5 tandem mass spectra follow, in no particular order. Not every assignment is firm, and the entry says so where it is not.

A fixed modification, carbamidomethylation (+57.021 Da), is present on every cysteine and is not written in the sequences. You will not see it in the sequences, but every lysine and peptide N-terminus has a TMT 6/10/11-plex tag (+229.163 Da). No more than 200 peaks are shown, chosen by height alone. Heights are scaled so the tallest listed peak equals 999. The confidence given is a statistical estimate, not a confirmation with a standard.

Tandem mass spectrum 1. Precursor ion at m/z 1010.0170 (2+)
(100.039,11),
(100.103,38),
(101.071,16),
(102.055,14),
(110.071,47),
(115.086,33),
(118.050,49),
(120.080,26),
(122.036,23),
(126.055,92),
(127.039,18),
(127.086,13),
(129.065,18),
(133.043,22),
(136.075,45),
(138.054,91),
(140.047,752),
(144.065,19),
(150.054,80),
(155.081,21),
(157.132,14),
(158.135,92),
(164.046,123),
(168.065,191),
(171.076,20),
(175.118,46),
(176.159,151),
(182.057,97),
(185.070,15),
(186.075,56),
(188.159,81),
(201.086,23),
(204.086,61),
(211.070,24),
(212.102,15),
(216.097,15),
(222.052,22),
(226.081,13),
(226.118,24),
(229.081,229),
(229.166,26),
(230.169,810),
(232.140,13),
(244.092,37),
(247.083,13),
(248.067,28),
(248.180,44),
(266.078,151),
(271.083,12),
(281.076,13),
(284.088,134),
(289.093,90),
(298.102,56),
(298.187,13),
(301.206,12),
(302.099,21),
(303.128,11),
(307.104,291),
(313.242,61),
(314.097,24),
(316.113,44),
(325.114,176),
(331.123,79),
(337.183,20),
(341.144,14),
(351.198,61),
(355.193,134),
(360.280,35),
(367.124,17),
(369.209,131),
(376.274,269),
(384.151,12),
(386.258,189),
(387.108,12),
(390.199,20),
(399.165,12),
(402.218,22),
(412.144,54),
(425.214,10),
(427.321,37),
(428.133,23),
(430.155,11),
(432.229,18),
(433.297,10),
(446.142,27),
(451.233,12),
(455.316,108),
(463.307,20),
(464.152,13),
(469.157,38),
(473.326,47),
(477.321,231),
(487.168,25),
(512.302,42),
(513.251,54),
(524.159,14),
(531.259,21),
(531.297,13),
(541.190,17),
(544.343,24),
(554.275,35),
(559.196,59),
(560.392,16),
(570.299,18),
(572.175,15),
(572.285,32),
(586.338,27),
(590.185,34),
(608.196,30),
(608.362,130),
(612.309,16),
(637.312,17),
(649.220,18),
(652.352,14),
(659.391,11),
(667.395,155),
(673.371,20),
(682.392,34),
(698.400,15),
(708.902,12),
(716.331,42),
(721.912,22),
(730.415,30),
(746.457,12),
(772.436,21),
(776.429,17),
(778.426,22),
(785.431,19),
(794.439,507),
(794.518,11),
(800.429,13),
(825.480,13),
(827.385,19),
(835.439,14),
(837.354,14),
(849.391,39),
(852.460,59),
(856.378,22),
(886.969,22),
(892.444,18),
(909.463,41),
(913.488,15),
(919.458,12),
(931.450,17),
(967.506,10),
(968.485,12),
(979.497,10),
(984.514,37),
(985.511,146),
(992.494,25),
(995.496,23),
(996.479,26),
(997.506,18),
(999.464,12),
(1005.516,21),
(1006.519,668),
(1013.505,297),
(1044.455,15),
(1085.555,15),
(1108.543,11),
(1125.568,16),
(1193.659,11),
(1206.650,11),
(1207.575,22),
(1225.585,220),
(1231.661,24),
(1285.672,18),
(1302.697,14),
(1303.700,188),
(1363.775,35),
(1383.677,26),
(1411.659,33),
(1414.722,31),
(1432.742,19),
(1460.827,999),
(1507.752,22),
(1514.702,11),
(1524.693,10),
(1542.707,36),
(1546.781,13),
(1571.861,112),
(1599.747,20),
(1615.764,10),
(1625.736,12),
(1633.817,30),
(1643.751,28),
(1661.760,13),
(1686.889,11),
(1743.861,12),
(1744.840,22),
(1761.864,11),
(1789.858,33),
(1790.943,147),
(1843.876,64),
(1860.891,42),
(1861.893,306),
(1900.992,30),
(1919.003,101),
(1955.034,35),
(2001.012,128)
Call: unknown

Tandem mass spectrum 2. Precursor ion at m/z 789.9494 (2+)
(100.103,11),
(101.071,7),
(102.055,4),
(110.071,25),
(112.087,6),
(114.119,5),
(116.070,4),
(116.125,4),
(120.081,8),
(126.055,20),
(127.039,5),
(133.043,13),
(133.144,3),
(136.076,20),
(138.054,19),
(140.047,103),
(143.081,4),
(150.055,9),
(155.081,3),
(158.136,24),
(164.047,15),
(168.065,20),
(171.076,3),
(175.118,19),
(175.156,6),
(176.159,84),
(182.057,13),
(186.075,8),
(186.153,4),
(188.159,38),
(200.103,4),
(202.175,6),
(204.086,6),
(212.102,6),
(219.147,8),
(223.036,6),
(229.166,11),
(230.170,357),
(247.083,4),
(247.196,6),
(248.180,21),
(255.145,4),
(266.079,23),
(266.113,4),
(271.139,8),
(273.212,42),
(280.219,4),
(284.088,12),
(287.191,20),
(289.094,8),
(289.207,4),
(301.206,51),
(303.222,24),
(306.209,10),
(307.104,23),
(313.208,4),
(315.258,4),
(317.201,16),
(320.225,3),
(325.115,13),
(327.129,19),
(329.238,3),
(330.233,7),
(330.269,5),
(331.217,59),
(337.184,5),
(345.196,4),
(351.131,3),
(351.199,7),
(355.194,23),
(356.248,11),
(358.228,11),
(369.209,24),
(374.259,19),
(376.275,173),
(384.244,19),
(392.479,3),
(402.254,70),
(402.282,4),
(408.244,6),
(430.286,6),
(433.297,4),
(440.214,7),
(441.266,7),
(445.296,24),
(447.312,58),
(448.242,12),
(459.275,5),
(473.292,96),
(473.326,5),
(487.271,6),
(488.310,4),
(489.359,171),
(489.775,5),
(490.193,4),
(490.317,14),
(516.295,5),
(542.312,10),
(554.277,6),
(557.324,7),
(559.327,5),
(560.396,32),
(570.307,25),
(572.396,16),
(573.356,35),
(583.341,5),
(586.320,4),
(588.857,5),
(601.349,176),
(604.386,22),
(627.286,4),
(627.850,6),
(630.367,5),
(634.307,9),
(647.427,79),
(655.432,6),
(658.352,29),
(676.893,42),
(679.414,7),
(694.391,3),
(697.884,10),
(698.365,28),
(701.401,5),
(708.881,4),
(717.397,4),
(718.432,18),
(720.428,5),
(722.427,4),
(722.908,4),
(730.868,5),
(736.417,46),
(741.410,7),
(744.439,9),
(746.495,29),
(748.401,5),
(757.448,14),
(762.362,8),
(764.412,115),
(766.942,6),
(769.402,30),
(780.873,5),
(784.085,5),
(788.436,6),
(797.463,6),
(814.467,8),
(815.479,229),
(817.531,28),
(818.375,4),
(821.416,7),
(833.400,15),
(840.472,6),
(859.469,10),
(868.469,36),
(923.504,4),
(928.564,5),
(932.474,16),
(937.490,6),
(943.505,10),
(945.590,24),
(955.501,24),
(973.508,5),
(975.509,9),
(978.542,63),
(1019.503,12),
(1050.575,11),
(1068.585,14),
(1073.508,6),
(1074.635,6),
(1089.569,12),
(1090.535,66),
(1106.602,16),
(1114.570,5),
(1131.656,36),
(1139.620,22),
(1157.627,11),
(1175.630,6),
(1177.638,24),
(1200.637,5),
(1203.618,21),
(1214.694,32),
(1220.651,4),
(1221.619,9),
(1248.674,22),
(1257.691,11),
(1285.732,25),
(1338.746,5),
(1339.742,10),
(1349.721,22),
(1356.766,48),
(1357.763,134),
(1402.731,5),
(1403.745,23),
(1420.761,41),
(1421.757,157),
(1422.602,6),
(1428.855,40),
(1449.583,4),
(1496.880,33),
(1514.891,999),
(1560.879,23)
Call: TAAQYPNDLK (99%)
Chemical formula: C65[13C]8H117N15[15N]2O21
Matched intensity: 36%
Order not shown by the fragments: none
Matched peaks:
101.071	imm Q
136.076	imm Y
230.170	tag ion
271.139	int. AAQ
303.222	a1
327.129	int. PND
331.217	b1
374.259	a2
376.275	y1
384.244	b2-H2O
402.254	b2
408.244	y5++
440.214	int. PNDL
445.296	a3
473.292	b3
489.359	y2
489.775	y6++
490.193	int. YPND
573.356	a4
583.341	b4-H2O
601.349	b4
604.386	y3
701.401	y4-NH3
718.432	y4
736.417	a5
764.412	b5
797.463	y5-H2O
815.479	y5
975.509	b7
978.542	y6
1073.508	b8-NH3
1089.569	y7-NH3
1090.535	b8
1106.602	y7
1175.630	a9
1177.638	y8
1203.618	b9
1248.674	y9

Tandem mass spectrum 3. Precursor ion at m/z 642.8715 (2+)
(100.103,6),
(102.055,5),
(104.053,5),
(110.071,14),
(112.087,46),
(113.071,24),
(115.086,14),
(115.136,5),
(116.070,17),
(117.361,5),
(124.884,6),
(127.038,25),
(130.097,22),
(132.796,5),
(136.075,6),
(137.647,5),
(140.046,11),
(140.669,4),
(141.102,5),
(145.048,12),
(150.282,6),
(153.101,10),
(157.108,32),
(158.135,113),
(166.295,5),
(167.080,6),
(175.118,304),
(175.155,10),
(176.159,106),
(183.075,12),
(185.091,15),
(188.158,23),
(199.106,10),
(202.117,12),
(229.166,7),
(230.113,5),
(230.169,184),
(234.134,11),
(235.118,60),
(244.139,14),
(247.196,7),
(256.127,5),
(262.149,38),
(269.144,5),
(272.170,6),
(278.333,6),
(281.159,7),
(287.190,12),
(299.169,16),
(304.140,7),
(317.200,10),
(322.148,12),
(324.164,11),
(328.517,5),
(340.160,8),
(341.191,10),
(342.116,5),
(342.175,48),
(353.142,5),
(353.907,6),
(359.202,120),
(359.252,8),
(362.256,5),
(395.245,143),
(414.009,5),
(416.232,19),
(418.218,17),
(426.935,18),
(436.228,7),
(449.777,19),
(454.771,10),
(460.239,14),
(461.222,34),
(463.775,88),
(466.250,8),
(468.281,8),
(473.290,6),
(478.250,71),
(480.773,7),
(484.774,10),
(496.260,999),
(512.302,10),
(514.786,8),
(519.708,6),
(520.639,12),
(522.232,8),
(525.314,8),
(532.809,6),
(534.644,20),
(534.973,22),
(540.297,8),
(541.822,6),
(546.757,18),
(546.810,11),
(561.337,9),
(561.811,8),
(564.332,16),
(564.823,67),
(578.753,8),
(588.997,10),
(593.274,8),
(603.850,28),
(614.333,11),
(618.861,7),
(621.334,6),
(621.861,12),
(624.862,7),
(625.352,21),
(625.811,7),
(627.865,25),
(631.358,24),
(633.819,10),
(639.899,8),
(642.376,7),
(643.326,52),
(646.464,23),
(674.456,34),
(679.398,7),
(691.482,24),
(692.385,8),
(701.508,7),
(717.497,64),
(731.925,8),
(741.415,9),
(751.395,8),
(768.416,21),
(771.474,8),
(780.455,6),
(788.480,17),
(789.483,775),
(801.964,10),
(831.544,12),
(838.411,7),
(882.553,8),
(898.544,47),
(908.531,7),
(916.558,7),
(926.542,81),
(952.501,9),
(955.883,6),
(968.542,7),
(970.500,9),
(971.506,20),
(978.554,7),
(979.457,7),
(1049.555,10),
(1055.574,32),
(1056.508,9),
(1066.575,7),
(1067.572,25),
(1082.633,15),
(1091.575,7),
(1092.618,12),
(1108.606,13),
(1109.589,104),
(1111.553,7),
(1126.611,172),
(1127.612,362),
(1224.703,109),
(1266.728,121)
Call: SKDHPSR (80%)
Matched peaks:
110.071	imm H
112.087	imm R-NH3
157.108	y1-H2O
167.080	int. PS-H2O
175.118	y1
185.091	int. PS
230.169	tag ion
235.118	int. HP
244.139	y2-H2O
262.149	y2
304.140	int. HPS-H2O
317.200	b1
322.148	int. HPS
341.191	y3-H2O
342.175	y3-NH3
359.202	y3
454.771	b4-H2O++
463.775	b4++
473.290	int. KD
478.250	y4-H2O
484.774	y6++
496.260	y4
512.302	b5++
546.810	b6-H2O++
593.274	y5-H2O
646.464	a2
674.456	b2
771.474	b3-H2O
789.483	b3
898.544	a4
908.531	b4-H2O
926.542	b4
968.542	y6
1092.618	b6-H2O

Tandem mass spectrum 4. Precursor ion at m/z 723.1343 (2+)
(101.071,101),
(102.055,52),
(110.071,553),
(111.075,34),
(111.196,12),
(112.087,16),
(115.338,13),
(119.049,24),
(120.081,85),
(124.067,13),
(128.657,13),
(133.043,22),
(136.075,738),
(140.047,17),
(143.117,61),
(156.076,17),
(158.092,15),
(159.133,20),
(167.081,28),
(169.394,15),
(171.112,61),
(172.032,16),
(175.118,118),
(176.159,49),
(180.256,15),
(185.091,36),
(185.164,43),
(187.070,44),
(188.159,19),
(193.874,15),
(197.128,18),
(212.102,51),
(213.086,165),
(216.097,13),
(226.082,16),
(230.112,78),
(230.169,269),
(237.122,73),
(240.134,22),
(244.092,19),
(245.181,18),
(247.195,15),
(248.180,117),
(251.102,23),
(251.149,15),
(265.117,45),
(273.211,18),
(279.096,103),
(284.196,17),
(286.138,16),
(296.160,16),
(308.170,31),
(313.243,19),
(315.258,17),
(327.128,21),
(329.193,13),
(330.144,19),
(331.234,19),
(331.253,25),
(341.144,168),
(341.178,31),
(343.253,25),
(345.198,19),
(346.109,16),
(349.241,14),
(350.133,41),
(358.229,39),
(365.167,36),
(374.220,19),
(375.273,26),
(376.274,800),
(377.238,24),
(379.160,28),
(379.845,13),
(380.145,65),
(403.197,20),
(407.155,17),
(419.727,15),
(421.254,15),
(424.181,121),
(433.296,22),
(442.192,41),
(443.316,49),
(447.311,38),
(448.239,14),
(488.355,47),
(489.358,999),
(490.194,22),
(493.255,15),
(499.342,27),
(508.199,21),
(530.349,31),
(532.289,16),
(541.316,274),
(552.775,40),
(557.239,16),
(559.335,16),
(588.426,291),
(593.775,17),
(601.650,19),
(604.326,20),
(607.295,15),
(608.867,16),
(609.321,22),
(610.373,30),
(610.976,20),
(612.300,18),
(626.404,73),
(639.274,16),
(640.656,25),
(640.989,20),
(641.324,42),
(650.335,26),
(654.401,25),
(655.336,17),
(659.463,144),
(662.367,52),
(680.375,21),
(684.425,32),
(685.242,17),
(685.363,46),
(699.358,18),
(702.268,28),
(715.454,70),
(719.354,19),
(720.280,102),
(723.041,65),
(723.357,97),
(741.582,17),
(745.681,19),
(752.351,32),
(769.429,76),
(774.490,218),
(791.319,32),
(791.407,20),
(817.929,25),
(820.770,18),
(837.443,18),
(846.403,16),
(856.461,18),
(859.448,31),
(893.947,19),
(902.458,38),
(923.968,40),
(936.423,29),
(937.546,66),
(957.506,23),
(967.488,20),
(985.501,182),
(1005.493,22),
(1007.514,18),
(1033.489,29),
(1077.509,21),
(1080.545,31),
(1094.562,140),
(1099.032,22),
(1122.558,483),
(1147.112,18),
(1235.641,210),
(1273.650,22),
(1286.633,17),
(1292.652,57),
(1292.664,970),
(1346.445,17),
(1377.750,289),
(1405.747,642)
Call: unidentified

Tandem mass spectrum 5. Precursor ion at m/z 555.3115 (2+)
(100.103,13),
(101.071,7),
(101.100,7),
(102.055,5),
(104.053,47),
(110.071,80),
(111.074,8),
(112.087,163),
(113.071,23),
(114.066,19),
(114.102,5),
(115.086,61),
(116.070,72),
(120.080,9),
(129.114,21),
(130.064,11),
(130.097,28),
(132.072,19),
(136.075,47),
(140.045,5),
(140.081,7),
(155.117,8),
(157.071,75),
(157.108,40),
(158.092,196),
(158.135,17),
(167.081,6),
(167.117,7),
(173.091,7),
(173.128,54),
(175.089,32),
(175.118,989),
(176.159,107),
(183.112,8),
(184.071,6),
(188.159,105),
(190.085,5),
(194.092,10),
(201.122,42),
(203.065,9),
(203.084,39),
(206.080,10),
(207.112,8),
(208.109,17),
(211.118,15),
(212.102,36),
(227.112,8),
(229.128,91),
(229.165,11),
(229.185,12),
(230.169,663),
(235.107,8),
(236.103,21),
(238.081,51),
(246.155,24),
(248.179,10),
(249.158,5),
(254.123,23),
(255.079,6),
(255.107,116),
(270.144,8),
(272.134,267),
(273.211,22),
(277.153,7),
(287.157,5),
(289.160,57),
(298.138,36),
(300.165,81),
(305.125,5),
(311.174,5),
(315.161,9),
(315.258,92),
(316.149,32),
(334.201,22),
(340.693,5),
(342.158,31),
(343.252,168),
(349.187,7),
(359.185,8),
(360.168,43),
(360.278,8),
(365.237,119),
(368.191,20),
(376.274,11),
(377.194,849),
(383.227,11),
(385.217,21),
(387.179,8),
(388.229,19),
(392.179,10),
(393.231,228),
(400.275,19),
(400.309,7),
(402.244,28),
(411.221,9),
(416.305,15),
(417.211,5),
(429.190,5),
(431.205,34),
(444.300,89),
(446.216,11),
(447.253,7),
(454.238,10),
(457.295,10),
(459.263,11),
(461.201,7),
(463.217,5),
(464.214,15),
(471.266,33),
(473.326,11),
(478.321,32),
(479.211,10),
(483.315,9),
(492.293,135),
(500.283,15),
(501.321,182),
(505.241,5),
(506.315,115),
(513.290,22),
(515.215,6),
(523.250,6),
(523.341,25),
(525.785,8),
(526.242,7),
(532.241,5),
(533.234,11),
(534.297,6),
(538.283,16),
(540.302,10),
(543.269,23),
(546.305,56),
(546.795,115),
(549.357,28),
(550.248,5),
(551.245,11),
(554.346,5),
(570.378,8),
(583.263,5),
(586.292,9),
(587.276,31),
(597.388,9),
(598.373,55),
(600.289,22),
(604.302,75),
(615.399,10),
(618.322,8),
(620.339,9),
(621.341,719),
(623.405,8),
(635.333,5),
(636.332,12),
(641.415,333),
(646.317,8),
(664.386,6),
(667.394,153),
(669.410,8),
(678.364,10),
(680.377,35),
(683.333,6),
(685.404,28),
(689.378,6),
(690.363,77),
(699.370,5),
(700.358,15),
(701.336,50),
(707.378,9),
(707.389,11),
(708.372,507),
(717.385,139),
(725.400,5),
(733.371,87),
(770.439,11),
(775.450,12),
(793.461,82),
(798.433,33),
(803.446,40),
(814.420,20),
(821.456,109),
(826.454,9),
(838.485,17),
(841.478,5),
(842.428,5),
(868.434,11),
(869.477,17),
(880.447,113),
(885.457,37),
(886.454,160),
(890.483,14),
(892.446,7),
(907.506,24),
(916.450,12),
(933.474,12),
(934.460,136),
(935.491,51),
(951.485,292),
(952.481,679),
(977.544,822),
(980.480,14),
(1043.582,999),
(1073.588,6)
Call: YLDSINR (90%)
Chemical formula: C46[13C]4H81N12[15N]O15
Matched intensity: 39%
Order not shown by the fragments: none
Matched peaks:
112.087	imm R-NH3
129.114	imm R
136.075	imm Y
157.108	y1-H2O
158.092	y1-NH3
175.118	y1
230.169	tag ion
272.134	y2-NH3
289.160	y2
298.138	int. LDS-H2O
316.149	int. LDS
365.237	a1
385.217	y3-NH3
393.231	b1
402.244	y3
471.266	y4-H2O
478.321	a2
506.315	b2
546.305	parent-H2O++
546.795	parent-NH3++
586.292	y5-H2O
587.276	y5-NH3
604.302	y5
621.341	b3
680.377	a4
690.363	b4-H2O
699.370	y6-H2O
700.358	y6-NH3
708.372	b4
717.385	y6
793.461	a5
803.446	b5-H2O
821.456	b5
907.506	a6
935.491	b6

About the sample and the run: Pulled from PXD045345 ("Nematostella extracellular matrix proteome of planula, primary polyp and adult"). The sample under study is from Nematostella vectensis. Enzyme used for proteolysis: trypsin. Data acquired on Q Exactive.